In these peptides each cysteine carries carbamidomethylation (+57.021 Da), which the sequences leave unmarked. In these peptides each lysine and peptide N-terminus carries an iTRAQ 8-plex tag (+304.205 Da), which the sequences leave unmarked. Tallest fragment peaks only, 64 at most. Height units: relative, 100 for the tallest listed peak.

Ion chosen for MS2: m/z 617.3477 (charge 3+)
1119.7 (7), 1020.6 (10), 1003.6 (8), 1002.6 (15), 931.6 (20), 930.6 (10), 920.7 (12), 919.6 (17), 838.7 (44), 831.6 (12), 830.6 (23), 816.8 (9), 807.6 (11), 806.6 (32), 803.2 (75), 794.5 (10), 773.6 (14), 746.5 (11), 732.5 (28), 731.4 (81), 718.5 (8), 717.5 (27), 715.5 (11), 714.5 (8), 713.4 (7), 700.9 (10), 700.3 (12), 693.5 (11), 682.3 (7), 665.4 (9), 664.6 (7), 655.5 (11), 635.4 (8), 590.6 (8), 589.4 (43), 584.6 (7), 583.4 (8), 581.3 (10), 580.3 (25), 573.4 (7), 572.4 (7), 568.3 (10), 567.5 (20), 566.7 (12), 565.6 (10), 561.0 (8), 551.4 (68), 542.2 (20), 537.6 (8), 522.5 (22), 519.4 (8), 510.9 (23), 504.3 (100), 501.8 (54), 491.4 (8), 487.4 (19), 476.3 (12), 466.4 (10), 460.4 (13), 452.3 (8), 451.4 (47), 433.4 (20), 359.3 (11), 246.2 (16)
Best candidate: TLGTEITVEDQLAR - fairly confident
PTMs: only the fixed ones
Formula: C72[13C]7H136N21[15N]O28
Theoretical neutral mass: 1849.0100 Da
Protein: Non-selective voltage-gated ion channel VDAC1 (Vdac1, Q9Z2L0)
Residues: 80-93
Measured neutral mass: 1849.021 Da
Stretches of unproven order: T1-L2, G3-E5, E9-D10
Identified fragments:
1119.7 (7) b8, 1020.6 (10) b7, 1003.6 (8) b7-H2O 13C, 1002.6 (15) b7-H2O, 931.6 (20) y8, 930.6 (10) none, 920.7 (12) b6 13C, 919.6 (17) b6, 838.7 (44) b13^2+, 831.6 (12) y7 13C, 830.6 (23) y7, 816.8 (9) none, 807.6 (11) b5 13C, 806.6 (32) b5, 803.2 (75) b12^2+, 794.5 (10) none, 773.6 (14) none, 746.5 (11) b11^2+, 732.5 (28) y6 13C, 731.4 (81) y6, 718.5 (8) none, 717.5 (27) none, 715.5 (11) none, 714.5 (8) none, 713.4 (7) y6-H2O, 700.9 (10) none, 700.3 (12) none, 693.5 (11) none, 682.3 (7) b10^2+, 665.4 (9) none, 664.6 (7) none, 655.5 (11) none, 635.4 (8) none, 590.6 (8) none, 589.4 (43) none, 584.6 (7) none, 583.4 (8) none, 581.3 (10) none, 580.3 (25) none, 573.4 (7) none, 572.4 (7) none, 568.3 (10) none, 567.5 (20) none, 566.7 (12) none, 565.6 (10) none, 561.0 (8) none, 551.4 (68) b8-H2O^2+, 542.2 (20) none, 537.6 (8) none, 522.5 (22) none, 519.4 (8) b2, 510.9 (23) b7^2+, 504.3 (100) none, 501.8 (54) b7-H2O^2+, 491.4 (8) a2, 487.4 (19) y4, 476.3 (12) none, 466.4 (10) y8^2+, 460.4 (13) none, 452.3 (8) none, 451.4 (47) none, 433.4 (20) none, 359.3 (11) y3, 246.2 (16) y2

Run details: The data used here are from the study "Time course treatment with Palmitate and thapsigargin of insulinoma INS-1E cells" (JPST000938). The sample was taken from Rattus rattus. Experimental condition: material: INS-1E insulinoma cells; strain: INS-1E. Proteolytic enzyme: trypsin. The spectra come from LTQ Orbitrap Velos, and fragmentation was by CID. The fragment scans are low resolution (about ±0.5 m/z).